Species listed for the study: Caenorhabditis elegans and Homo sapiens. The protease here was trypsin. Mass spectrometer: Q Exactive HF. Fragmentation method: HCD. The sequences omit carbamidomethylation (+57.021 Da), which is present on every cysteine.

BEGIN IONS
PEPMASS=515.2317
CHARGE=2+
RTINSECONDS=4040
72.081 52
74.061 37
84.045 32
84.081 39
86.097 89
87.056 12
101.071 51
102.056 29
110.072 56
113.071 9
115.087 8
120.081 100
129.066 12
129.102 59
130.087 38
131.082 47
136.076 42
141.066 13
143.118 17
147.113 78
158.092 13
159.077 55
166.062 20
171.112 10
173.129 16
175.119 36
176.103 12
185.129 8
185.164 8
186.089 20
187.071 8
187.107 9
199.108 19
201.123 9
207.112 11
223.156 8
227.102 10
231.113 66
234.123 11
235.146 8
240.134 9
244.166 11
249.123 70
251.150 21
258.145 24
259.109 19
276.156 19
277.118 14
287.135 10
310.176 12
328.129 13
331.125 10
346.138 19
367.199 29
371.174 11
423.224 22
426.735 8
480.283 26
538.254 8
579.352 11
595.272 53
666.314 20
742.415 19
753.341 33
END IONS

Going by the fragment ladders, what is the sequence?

The precursor ion (m/z 515.2317, charge 2+) has a neutral mass of 1028.449 Da.

Series: y; read from: C-terminus; start: water plus a proton (19.018):
y1 147.113: +128.095 = K
y2 276.156: +129.043 = E
y3 423.224: +147.068 = F
y4 538.254: +115.030 = D
y5 595.272: +57.018 = G
y6 666.314: +71.042 = A
y7 753.341: +87.027 = S
End of the y ladder to MH+: 276.12 = a gap, perhaps E + F

Combined: [276.12]SAGDFEK. These steps give only the mass of each gap.

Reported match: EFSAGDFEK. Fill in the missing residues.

Gap 276.12 -> EF (276.111)
Peptide mass: 1028.445 Da (calculated).

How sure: 0.99
Ions assigned: 120.081: F immonium, 147.113: y1, 249.123: a2, 129.102: y1-H2O, 595.272: y5, 84.081: K-NH3 immonium, 130.087: y1-NH3, 753.341: y7, 84.045: E-H2O immonium, 102.056: a1, 258.145: y2-H2O, 423.224: y3, 666.314: y6, 259.109: b2-H2O, 276.156: y2, 346.138: b3-H2O, 277.118: b2, 331.125: int. SAGD, 538.254: y4
Likely also present: TGQYVLGYK/2 at m/z 514.78, with 159.077: b2, 287.135: b3, 310.176: y2, 367.199: y3, 480.283: y4, 579.352: y5, 742.415: y6